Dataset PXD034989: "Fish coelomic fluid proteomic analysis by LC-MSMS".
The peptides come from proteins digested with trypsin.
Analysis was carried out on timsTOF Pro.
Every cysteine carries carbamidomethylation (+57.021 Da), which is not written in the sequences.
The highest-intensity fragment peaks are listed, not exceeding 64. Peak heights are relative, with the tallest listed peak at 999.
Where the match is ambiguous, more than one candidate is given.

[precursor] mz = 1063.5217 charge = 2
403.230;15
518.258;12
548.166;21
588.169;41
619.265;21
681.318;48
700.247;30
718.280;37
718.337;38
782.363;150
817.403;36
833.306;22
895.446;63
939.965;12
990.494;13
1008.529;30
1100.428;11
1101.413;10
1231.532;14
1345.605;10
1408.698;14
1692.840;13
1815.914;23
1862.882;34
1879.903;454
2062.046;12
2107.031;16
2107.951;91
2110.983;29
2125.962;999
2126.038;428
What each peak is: y5 619.265 | y6 718.337 | y7 817.403 | y16 1879.903 | y16-CH4SO 1815.914 | y16-NH3 1862.882 | precursor 2126.038
Peptide call: FVPLDQM[Oxidation]YSLVVVEDNNK, 60%; else another sequence or form, 40%